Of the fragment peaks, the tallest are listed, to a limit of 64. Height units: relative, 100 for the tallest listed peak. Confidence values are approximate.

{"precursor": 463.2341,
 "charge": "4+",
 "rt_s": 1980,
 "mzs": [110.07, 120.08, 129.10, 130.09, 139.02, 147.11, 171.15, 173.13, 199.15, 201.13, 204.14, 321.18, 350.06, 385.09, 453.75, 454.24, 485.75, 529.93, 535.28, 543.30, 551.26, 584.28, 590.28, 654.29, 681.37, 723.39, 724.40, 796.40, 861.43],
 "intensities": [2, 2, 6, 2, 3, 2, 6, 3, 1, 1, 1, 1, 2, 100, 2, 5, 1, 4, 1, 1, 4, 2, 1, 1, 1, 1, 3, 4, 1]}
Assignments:
147.11 y1 +K
321.18 y3 +SS
654.29 y6 +AM(ox)D
551.26 y16+++
584.28 y17+++ +V
199.15 b2 +VV
129.10 y1-H2O
130.09 y1-NH3
590.28 y6-CH4SO
171.15 a2
110.07 imm(H)
120.08 imm(F)
Interpretation: VVSALRN(deam)GFGGHAM(ox)DSSK
Match confidence: fair, 65%
Next best: none

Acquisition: Sample details: material: bacterial cells; medium: meat simulation medium; time: exponential growth phase. The enzyme used for digestion was trypsin. Tandem mass spectra were obtained on Q Exactive HF-X by means of HCD fragmentation.